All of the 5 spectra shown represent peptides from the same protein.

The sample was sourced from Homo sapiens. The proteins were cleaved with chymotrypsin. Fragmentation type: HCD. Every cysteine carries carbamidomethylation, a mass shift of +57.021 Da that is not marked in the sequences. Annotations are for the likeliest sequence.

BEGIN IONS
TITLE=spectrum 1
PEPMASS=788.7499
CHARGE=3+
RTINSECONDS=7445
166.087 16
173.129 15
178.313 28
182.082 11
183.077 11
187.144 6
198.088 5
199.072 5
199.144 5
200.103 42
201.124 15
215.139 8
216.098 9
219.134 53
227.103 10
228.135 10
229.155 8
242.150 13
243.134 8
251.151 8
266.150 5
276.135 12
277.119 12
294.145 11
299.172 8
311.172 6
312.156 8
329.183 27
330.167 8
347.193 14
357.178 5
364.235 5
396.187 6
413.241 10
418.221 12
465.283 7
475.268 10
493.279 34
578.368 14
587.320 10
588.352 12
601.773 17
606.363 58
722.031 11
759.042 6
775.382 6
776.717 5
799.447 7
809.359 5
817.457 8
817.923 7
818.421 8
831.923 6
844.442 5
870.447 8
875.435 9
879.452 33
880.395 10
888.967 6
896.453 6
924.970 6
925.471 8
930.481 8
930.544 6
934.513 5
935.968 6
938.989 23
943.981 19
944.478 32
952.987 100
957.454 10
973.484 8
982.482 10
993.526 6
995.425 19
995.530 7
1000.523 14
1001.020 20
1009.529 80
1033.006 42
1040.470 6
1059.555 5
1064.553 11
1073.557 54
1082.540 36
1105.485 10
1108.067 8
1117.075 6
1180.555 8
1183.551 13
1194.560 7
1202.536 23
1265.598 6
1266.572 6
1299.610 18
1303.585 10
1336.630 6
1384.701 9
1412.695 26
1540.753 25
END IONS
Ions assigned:
mz,ion
219.134,y(2) +SL
347.193,y(3) +Q
934.513,y(8)
243.134,b(2) +EI
493.279,b(4) +LH
606.363,b(5) +L
817.457,b(7) +PN
930.544,b(8) +L
587.320,b(10)^2+ +NE
879.452,b(15)^2+
952.987,b(16)^2+ +F
1009.529,b(17)^2+ +I
1073.557,b(18)^2+ +Q
1117.075,b(19)^2+ +S
201.124,y(2)-H2O
329.183,y(3)-H2O
330.167,y(3)-NH3
475.268,b(4)-H2O
588.352,b(5)-H2O
799.447,b(7)-H2O
870.447,b(15)-H2O^2+
943.981,b(16)-H2O^2+
944.478,b(16)-NH3^2+
1000.523,b(17)-H2O^2+
1001.020,b(17)-NH3^2+
1064.553,b(18)-H2O^2+
1108.067,b(19)-H2O^2+
215.139,a(2)
465.283,a(4)
578.368,a(5)
198.088,int QS-H2O
216.098,int QS
228.135,int NL
242.150,int IQ
251.151,int LH
357.178,int LNE
364.235,int ILH
Peptide call: EILHLPNLNEEQRNGFIQSL
Reliability: high, 99%
Other candidates: none

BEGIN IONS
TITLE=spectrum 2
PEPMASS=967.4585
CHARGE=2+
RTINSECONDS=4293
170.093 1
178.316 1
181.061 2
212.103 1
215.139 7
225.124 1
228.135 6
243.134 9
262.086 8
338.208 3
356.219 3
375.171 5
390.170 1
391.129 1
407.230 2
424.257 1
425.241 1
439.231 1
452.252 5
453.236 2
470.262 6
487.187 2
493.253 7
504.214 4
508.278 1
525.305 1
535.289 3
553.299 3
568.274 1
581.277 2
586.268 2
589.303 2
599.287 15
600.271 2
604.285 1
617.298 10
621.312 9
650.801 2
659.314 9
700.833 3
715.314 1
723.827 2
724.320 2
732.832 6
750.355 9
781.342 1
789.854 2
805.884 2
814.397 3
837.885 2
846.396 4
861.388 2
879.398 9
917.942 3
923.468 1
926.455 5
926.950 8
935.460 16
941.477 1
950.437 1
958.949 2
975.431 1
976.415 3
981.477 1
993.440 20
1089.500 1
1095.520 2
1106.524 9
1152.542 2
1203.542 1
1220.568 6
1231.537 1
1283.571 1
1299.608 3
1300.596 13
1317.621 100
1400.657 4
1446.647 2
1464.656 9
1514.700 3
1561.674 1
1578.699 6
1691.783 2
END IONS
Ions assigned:
mz,ion
493.253,y(4)
621.312,y(5) +Q
750.355,y(6) +E
879.398,y(7) +E
993.440,y(8) +N
1106.524,y(9) +L
1220.568,y(10) +N
1317.621,y(11) +P
659.314,y(11)^2+
1464.656,y(12) +M[Oxidation]
732.832,y(12)^2+
1578.699,y(13) +N
789.854,y(13)^2+
1691.783,y(14) +L
846.396,y(14)^2+
243.134,b(2) +EI
356.219,b(3) +L
470.262,b(4) +N
617.298,b(5) +M[Oxidation]
941.477,b(8) +PNL
604.285,y(5)-NH3
861.388,y(7)-H2O
975.431,y(8)-H2O
976.415,y(8)-NH3
1089.500,y(9)-NH3
1203.542,y(10)-NH3
1299.608,y(11)-H2O
1300.596,y(11)-NH3
650.801,y(11)-NH3^2+
1400.657,y(12)-CH4SO
1446.647,y(12)-H2O
700.833,y(12)-CH4SO^2+
723.827,y(12)-H2O^2+
724.320,y(12)-NH3^2+
1514.700,y(13)-CH4SO
1561.674,y(13)-NH3
781.342,y(13)-NH3^2+
814.397,y(14)-CH4SO^2+
837.885,y(14)-NH3^2+
225.124,b(2)-H2O
338.208,b(3)-H2O
452.252,b(4)-H2O
453.236,b(4)-NH3
553.299,b(5)-CH4SO
599.287,b(5)-H2O
600.271,b(5)-NH3
923.468,b(8)-H2O
215.139,a(2)
589.303,a(5)
935.460,precursor-CH4SO^2+
958.949,precursor-NH3^2+
212.103,int PN
228.135,int LN
262.086,int NM[Oxidation]
375.171,int LNM[Oxidation]
439.231,int PNLN
568.274,int PNLNE
Peptide call: EILNM[Oxidation]PNLNEEQRNGF
Reliability: high, 99%
Other candidates: none

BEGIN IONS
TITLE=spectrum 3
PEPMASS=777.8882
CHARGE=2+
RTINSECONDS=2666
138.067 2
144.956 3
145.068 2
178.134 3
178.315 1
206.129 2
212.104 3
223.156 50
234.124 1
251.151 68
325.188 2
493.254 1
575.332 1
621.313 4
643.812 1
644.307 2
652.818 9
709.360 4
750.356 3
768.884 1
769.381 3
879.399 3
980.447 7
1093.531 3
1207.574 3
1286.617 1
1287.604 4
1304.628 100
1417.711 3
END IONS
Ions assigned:
mz,ion
493.254,y(4)
621.313,y(5) +Q
750.356,y(6) +E
879.399,y(7) +E
980.447,y(8) +T
1093.531,y(9) +L
1207.574,y(10) +N
1304.628,y(11) +P
652.818,y(11)^2+
1417.711,y(12) +L
709.360,y(12)^2+
251.151,b(2) +HL
575.332,b(5) +PNL
1286.617,y(11)-H2O
1287.604,y(11)-NH3
643.812,y(11)-H2O^2+
644.307,y(11)-NH3^2+
223.156,a(2)
768.884,precursor-H2O^2+
769.381,precursor-NH3^2+
212.104,int PN
325.188,int LPN
Peptide call: HLPNLTEEQRNGF
Reliability: high, 99%
Other candidates: none

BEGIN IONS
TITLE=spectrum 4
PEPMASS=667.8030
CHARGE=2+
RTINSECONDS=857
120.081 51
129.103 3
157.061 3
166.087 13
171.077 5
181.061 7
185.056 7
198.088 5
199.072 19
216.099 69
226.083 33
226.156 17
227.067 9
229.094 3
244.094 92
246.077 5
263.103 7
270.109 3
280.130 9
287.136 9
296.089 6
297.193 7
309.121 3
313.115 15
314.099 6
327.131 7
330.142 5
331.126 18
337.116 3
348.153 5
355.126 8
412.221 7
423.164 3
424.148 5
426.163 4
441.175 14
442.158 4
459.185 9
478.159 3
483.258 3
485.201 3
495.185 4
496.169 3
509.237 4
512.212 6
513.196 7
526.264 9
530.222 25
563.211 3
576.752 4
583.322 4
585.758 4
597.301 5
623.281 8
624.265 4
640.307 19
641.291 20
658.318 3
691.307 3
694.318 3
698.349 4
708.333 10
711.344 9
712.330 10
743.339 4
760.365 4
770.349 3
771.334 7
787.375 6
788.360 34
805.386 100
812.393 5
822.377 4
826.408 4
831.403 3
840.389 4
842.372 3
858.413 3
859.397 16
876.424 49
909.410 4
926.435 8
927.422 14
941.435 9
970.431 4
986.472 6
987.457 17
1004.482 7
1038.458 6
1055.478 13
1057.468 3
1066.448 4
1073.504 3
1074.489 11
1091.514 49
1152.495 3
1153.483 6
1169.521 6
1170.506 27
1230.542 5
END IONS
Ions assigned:
mz,ion
166.087,y(1) +F
280.130,y(2) +N
708.333,y(6)
805.386,y(7) +P
876.424,y(8) +A
1004.482,y(9) +Q
1091.514,y(10) +S
244.094,b(2) +NE
331.126,b(3) +S
459.185,b(4) +Q
530.222,b(5) +A
826.408,b(8) +PKA
941.435,b(9) +D
1055.478,b(10) +N
1169.521,b(11) +N
263.103,y(2)-NH3
563.211,y(5)-NH3
691.307,y(6)-NH3
787.375,y(7)-H2O
788.360,y(7)-NH3
858.413,y(8)-H2O
859.397,y(8)-NH3
986.472,y(9)-H2O
987.457,y(9)-NH3
1073.504,y(10)-H2O
1074.489,y(10)-NH3
226.083,b(2)-H2O
227.067,b(2)-NH3
313.115,b(3)-H2O
314.099,b(3)-NH3
441.175,b(4)-H2O
442.158,b(4)-NH3
512.212,b(5)-H2O
513.196,b(5)-NH3
1038.458,b(10)-NH3
1152.495,b(11)-NH3
576.752,b(11)-NH3^2+
216.099,a(2)
226.156,int PK
229.094,int NN
287.136,int SQA
297.193,int APK
412.221,int PKAD
526.264,int PKADN
640.307,int PKADNN
120.081,immonium F
Peptide call: NESQAPKADNNF
Reliability: high, 99%
Other candidates: none

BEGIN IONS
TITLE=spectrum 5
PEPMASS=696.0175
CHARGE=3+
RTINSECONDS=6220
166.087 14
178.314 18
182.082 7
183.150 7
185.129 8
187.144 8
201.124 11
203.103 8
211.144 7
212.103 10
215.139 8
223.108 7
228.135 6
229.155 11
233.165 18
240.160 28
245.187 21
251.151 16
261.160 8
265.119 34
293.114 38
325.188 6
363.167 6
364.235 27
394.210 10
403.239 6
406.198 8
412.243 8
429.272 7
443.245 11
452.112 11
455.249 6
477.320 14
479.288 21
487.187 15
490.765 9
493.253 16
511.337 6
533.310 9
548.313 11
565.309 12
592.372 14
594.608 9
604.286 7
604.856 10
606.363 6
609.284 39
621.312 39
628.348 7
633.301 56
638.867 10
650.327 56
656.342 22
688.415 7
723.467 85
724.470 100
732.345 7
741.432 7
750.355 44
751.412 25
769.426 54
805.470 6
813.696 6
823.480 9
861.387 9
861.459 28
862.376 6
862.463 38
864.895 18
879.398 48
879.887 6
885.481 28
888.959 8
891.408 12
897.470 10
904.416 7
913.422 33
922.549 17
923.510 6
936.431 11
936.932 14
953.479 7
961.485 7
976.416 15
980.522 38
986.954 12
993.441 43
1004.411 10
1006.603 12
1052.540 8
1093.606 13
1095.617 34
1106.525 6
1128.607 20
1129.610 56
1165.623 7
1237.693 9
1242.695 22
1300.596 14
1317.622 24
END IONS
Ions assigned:
mz,ion
166.087,y(1) +F
223.108,y(2) +G
493.253,y(4) +RN
621.312,y(5) +Q
750.355,y(6) +E
879.398,y(7) +E
993.441,y(8) +N
1106.525,y(9) +L
1317.622,y(11) +PN
897.470,y(15)^2+
293.114,b(2) +YE
406.198,b(3) +I
656.342,b(5) +LH
769.426,b(6) +L
980.522,b(8) +PN
490.765,b(8)^2+
1093.606,b(9) +L
604.286,y(5)-NH3
732.345,y(6)-H2O
861.387,y(7)-H2O
862.376,y(7)-NH3
976.416,y(8)-NH3
1300.596,y(11)-NH3
888.959,y(15)-NH3^2+
953.479,y(16)-NH3^2+
751.412,b(6)-H2O
265.119,a(2)
628.348,a(5)
741.432,a(6)
325.188,int LPN
364.235,int ILH
477.320,int ILHL
Peptide call: YEILHLPNLNEEQRNGF
Reliability: high, 99%
Other candidates: none

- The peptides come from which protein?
  Immunoglobulin G-binding protein A (spa, P38507, Staphylococcus aureus).

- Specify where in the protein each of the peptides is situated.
  EILNMPNLNEEQRNGF (110-125), NESQAPKADNNF (147-158), YEILHLPNLNEEQRNGF (225-241), EILHLPNLNEEQRNGFIQSL (226-245), HLPNLTEEQRNGF (287-299).

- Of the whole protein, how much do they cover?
  12% coverage, from 62 of 508 residues.